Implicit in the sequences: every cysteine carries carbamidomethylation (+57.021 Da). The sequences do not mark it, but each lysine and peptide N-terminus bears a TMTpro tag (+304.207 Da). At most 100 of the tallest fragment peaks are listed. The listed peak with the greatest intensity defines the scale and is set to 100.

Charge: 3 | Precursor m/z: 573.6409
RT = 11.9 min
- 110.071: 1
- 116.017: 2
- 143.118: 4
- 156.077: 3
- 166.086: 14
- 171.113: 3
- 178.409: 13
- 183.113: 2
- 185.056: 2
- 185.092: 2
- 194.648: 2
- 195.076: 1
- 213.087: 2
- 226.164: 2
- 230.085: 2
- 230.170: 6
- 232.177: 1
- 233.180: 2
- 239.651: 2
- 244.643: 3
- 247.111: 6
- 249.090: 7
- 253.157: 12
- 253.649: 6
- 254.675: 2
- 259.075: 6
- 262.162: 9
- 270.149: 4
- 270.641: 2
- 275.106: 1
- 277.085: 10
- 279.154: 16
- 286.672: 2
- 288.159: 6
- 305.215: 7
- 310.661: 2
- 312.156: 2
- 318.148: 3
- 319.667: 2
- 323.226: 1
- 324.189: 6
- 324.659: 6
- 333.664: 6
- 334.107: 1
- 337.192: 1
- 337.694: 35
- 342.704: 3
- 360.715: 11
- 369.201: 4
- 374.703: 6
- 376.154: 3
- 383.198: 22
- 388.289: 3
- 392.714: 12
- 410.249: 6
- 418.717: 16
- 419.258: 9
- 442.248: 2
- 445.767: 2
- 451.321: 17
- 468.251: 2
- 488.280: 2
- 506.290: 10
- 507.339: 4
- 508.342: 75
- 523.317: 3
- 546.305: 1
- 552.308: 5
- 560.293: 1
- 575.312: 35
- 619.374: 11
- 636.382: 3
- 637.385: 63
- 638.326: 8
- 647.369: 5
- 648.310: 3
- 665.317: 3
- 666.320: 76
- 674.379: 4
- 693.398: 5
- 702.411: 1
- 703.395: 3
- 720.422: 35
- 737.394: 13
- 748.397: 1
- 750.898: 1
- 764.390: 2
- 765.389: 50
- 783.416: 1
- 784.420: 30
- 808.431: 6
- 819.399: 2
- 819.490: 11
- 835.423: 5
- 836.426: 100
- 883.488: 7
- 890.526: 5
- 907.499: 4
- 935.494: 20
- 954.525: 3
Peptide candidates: {"NSCVAVM(ox)EGK": "near certain, 99%"}
Mods: oxidation on M7 | Chemical formula: C59[13C]14H125N15[15N]4O23S2 | Monoisotopic mass: 1717.8988 Da | Precursor mass error: +1.2 ppm | Matched intensity: 67% | Cleavages seen: 9 of 9 | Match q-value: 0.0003 | Species: Homo sapiens | Termini: one end was not made by the enzyme | Stretches of unproven order: none
Fragment matches:
ion	m/z
b5	836.426
b3	666.320
y2	508.342
y3	637.385
b4	765.389
y4-CH4SO	720.422
y4	784.420
b6	935.494
y1	451.321
a4	737.394
y4(2+)	392.714
y5-CH4SO	819.490
y3-H2O	619.374
y4-CH4SO(2+)	360.715
int. M(ox)E	277.085
b2	506.290
b1	419.258
a3	638.326
cleaved tag	305.215
int. M(ox)E-CO	249.090
y5	883.488
a5	808.431
int. VM(ox)	247.111
int. M(ox)E-H2O	259.075
y5-CH4SO(2+)	410.249
y6-CH4SO	890.526
precursor-CH4SO(3+)	552.308
int. VA-CO	143.118
a6	907.499
int. AVM(ox)	318.148
b3-H2O	648.310
y6	954.525
int. VA	171.113
int. VM(ox)E	376.154
b2-H2O	488.280
y2(2+)	254.675
y1(2+)	226.164
b5-NH3	819.399
y5(2+)	442.248
int. M(ox)EG	334.107

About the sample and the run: Biological source: Homo sapiens. Sample conditions: strain: HCT116; material: cell lysate; extract: soluble fraction after 48-58 °C heat gradient; multiplexed treatments: water control, O-acetyl-ADP-ribose, ADP-ribose, nicotinamide, NAD, AMP (1 mM each). Cleavage enzyme: trypsin. The mass spectrometer used was Orbitrap Fusion Lumos, with HCD as the fragmentation method.